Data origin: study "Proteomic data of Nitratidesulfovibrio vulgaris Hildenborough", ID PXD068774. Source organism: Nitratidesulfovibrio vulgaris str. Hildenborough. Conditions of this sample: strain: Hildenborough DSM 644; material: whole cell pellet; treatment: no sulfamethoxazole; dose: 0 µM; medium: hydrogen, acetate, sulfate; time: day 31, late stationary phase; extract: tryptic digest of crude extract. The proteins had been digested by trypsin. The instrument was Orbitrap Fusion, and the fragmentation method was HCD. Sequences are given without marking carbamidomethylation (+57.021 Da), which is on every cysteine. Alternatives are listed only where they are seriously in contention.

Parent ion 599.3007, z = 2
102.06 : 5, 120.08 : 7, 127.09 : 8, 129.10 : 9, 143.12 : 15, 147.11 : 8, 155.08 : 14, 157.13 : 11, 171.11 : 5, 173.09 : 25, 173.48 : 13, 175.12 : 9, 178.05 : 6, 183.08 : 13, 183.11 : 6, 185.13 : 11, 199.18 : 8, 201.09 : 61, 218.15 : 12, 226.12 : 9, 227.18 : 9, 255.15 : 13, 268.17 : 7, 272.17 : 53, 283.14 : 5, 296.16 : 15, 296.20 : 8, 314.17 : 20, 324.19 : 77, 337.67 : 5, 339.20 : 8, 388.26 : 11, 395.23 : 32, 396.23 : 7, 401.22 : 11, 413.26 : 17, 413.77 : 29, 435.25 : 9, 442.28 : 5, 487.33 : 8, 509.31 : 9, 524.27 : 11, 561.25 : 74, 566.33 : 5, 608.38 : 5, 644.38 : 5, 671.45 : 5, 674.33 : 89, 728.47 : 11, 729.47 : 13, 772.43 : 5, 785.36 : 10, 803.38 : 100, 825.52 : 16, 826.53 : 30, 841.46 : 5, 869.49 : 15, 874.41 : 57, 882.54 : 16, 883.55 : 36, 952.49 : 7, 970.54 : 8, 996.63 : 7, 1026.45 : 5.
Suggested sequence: (-17.03)-QVLAEICEPR
How sure: firm
Monoisotopic mass: 1196.5860 Da | Mass error: +0.7 ppm | Explained intensity: 51% | Cleavages seen: 7 of 9 | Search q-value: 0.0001 | Species: Nitratidesulfovibrio vulgaris | Neutral mass: 1196.587 Da | Order not shown by the fragments: Q1-L3
Identified fragments: 102.06 = immonium E, 157.13 = internal LA-CO, 175.12 = y1, 183.11 = a2, 185.13 = internal LA, 255.15 = y2-NH3, 272.17 = y2, 296.20 = a3, 324.19 = b3, 337.67 = y5²⁺, 395.23 = b4, 401.22 = y3, 524.27 = b5, 561.25 = y4, 674.33 = y5, 785.36 = y6-H2O, 803.38 = y6, 874.41 = y7
Looks chimeric with: EALGPGAIVAVAK, charge 2, m/z 598.36; its peaks: 147.11 = y1, 201.09 = b2, 218.15 = y2, 314.17 = b3, 388.26 = y4, 487.33 = y5, 671.45 = y7, 728.47 = y8, 825.52 = y9, 882.54 = y10